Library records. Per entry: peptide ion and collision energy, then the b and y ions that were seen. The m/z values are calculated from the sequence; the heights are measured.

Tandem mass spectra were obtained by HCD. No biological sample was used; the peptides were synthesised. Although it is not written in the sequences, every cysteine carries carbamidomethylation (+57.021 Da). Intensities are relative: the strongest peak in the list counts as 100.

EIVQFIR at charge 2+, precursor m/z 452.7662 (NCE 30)
175.119 59 y1
243.134 22 b2
288.203 25 y2
331.703 9 y5++
435.271 66 y3
563.330 76 y4
662.398 100 y5

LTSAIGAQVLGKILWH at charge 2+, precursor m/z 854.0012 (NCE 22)
156.077 100 y1
342.156 67 y2
373.208 16 b4
455.240 27 y3
486.292 18 b5
568.324 15 y4
611.359 6 y11++
614.351 15 b7
667.901 6 y12++
696.419 7 y5
703.419 5 y13++
742.409 7 b8
746.935 21 y14++
753.441 30 y6
776.466 23 b15++
797.459 5 y15++
841.478 22 b9
866.525 25 y7
954.562 20 b10
965.593 18 y8
1011.583 5 b11
1093.652 13 y9
1139.678 12 b12
1164.689 11 y10
1221.710 41 y11
1252.762 21 b13
1365.846 42 b14
1551.926 38 b15

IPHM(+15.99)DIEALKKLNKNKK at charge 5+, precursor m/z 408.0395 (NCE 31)
147.113 81 y1
174.605 2 b3++
211.144 11 b2
259.176 4 y4++
275.208 66 y2
305.636 8 b5++
316.198 4 y5++
348.203 3 b3
371.920 9 y9+++
372.740 6 y6++
389.251 23 y3
395.599 41 y10+++
436.787 25 y7++
438.614 9 y11+++
476.308 11 y12+++
500.835 80 y8++
514.651 3 y13+++
517.346 14 y4
557.377 48 y9++
563.662 6 y14+++
592.896 100 y10++
609.349 29 y15+++
610.265 44 b5
631.389 20 y5
657.417 60 y11++
713.959 7 y12++
744.473 23 y6
771.472 7 y13++
872.568 27 y7
923.429 2 b8
1000.663 6 y8

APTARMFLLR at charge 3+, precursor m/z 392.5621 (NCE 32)
169.097 3 b2
175.119 21 y1
288.203 4 y2
401.287 5 y3
418.252 2 y6++
453.771 20 y7++
497.283 1 b5
504.295 100 y8++
548.355 5 y4
552.821 26 y9++
679.396 7 y5

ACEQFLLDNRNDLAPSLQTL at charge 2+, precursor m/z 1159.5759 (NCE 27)
132.102 2 y1
232.075 3 b2
233.150 2 y2
361.118 3 b3
361.208 9 y3
474.292 3 y4
489.176 4 b4
561.324 1 y5
636.245 7 b5
658.377 100 y6
729.414 21 y7
738.830 2 b12++
749.329 8 b6
795.372 3 b13++
830.891 6 b14++
842.498 1 y8
862.413 5 b7
879.417 2 b15++
922.933 2 b16++
957.525 1 y9
977.440 2 b8
979.475 3 b17++
1043.505 5 b18++
1094.029 3 b19++
1227.669 2 y11
1247.584 3 b10
1341.712 4 y12
1361.627 2 b11
1456.739 8 y13
1476.654 5 b12
1569.823 4 y14
1589.738 10 b13
1660.775 35 b14
1682.907 2 y15
1829.976 1 y16
1844.860 1 b16
1957.944 1 b17

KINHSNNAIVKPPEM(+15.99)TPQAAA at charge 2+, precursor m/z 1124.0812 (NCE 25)
457.241 19 y5
493.288 5 b4
580.320 5 b5
808.406 5 b7
879.443 5 b8
895.965 12 b16++
931.419 5 y9
992.527 16 b9
1003.492 10 y19++
1008.520 14 b18++
1028.472 100 y10
1044.039 17 b19++
1060.034 5 y20++
1079.557 45 b20++
1156.567 19 y11
1219.691 71 b11
1255.635 6 y12

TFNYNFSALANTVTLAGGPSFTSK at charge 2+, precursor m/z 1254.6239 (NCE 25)
147.113 4 y1
234.145 7 y2
249.123 6 b2
335.193 19 y3
363.166 21 b3
482.261 10 y4
526.230 14 b4
569.293 2 y5
640.273 16 b5
666.346 27 y6
723.367 25 y7
780.389 100 y8
787.341 24 b6
851.426 96 y9
874.373 10 b7
934.991 4 y19++
945.410 18 b8
964.510 29 y10
992.013 10 y20++
1058.494 19 b9
1065.557 77 y11
1073.544 13 y21++
1129.531 17 b10
1130.566 14 y22++
1164.626 21 y12
1243.574 5 b11
1265.674 31 y13
1344.622 7 b12
1379.717 59 y14
1443.690 9 b13
1450.754 88 y15
1544.738 4 b14
1563.838 62 y16
1634.875 28 y17
1657.822 5 b15
1721.907 45 y18
1728.859 8 b16
1868.975 23 y19
1983.018 11 y20

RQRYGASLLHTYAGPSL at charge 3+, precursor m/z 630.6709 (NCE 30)
110.071 10 immonium H
132.102 11 y1
219.134 14 y2
221.138 3 b3++
316.187 76 y3
373.208 35 y4
410.215 2 b7++
444.245 13 y5
466.757 4 b8++
523.299 27 b9++
591.828 47 b10++
604.331 1 b4
607.309 5 y6
642.352 30 b11++
708.356 2 y7
723.884 56 b12++
732.390 3 b6
759.402 67 b13++
787.913 100 b14++
879.955 5 b16++
1045.590 2 b9

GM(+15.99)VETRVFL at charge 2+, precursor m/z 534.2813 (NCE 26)
132.102 9 y1
205.064 55 b2
279.170 19 y2
304.133 15 b3
345.666 6 b6++
378.239 1 y3
395.200 7 b7++
432.253 3 y7++
433.175 3 b4
468.734 10 b8++
505.771 4 y8++
534.340 49 y4
635.388 29 y5
690.324 9 b6
764.430 62 y6
789.392 30 b7
863.499 100 y7
936.461 14 b8

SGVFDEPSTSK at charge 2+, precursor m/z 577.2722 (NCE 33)
145.061 14 b2
147.113 31 y1
234.145 14 y2
244.129 55 b3
335.193 8 y3
422.225 7 y4
455.711 8 y8++
519.277 72 y5
648.320 30 y6
763.347 57 y7
910.415 100 y8
1009.484 6 y9

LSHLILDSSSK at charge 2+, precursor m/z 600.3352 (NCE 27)
147.113 3 y1
201.123 3 b2
234.145 4 y2
321.177 3 y3
338.182 28 b3
408.209 18 y4
451.266 20 b4
500.277 100 y9++
523.236 8 y5
543.793 30 y10++
564.350 13 b5
636.320 22 y6
677.434 4 b6
749.404 41 y7
792.461 7 b7
862.488 30 y8
879.493 1 b8
966.525 1 b9
999.547 4 y9
1053.557 1 b10
1086.579 1 y10